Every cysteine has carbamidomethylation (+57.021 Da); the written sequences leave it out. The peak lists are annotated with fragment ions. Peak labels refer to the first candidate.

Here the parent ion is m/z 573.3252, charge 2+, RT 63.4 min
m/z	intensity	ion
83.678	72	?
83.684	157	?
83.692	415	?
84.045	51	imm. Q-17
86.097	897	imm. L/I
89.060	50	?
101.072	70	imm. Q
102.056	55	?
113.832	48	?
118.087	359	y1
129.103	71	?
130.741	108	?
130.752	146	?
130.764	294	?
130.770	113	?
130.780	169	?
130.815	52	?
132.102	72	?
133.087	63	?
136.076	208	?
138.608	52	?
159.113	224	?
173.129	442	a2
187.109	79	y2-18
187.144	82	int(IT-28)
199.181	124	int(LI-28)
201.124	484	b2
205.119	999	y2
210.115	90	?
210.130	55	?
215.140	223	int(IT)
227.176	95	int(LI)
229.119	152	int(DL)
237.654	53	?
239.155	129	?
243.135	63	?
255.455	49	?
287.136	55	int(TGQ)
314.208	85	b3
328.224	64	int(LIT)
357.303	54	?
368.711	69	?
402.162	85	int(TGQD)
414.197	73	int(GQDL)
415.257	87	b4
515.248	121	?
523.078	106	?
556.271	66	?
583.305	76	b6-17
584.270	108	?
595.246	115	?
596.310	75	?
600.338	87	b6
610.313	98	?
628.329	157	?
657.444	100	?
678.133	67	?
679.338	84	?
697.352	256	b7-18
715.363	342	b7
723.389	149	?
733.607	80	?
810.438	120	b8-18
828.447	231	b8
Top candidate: SLITGQDLLSV 99%
Formula: C50H88N12O18
Explained intensity: 57%
Protein match: Homeobox protein SIX4 (SIX4, Q9UIU6)
Position in protein: 668-678
Species: Homo sapiens
Observed mass: 1144.636 Da

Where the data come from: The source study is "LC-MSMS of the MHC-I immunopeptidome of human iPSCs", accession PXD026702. In terms of species, the sample is from Homo sapiens. Experimental condition: strain: hiPSC22; material: cells; treatment: interferon gamma; dose: 40 ng/mL; time: 72 hours; extract: MHC class I immunoprecipitation (W6/32). Keep in mind that nobody digested this sample with a protease before measuring it. Acquisition was done on Q Exactive HF.